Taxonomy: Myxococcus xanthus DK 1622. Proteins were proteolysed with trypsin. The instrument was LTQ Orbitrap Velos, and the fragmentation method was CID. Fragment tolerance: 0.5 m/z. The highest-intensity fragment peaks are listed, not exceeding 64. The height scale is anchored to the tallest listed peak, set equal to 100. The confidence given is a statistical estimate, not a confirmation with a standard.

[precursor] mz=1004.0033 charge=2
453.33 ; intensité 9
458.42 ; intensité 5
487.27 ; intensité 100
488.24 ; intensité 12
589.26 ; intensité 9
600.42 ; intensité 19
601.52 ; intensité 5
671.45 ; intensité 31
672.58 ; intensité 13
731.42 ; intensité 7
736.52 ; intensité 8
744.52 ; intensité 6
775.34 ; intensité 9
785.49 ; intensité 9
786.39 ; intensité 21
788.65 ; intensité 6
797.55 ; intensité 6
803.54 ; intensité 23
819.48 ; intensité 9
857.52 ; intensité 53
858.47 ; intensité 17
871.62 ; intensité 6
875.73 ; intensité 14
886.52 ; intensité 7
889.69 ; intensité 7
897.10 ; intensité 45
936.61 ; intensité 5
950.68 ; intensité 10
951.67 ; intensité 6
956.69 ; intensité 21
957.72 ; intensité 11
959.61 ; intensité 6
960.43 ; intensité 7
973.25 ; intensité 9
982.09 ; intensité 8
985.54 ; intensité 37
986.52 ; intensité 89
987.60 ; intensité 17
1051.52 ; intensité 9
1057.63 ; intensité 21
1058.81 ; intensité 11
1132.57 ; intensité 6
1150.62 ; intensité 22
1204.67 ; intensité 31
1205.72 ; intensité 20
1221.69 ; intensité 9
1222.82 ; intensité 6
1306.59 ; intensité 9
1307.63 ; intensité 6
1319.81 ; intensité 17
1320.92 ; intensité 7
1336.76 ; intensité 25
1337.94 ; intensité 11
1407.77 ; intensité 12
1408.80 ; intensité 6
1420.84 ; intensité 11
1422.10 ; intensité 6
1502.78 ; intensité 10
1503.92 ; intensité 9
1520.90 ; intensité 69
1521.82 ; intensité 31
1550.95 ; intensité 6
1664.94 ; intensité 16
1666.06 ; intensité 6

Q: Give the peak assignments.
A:
mz,ion
487.27,y5
600.42,y6 +I
671.45,y7 +A
857.52,y9 +AD
956.69,y10 +V
1057.63,y11 +T
1204.67,y12 +F
1319.81,y13 +D
1420.84,y14 +T
1664.94,y16 +DE
897.10,y17²⁺ +K
458.42,b4
803.54,b7 +ETD
950.68,b8 +F
1051.52,b9 +T
1150.62,b10 +V
1221.69,b11 +A
1336.76,b12 +D
1407.77,b13 +A
1520.90,b14 +I
785.49,b7-H2O
1132.57,b10-H2O
1502.78,b14-H2O
775.34,a7 or y15²⁺
786.39,y8 or b7-NH3
488.24,y5+i
601.52,y6+i
672.58,y7+i
858.47,y9+i
951.67,b8+i
957.72,y10+i
1058.81,y11+i
1205.72,y12+i
1222.82,b11+i
1320.92,y13+i
1337.94,b12+i
1408.80,b13+i
1503.92,b14-H2O+i
1521.82,b14+i
1666.06,y16+i

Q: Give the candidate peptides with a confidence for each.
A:
  TIKDETDFTVADAIPGSAR (0.99)

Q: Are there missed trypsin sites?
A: The number of missed sites is 1: after K3.

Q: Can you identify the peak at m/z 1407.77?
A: m/z 1407.77 is labelled b13, which refers to the first 13 residues (TIKDETDFTVADA), charge 1+.

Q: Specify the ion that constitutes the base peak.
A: That's y5 at m/z 487.27, in other words the last 5 residues (PGSAR), charge 1+.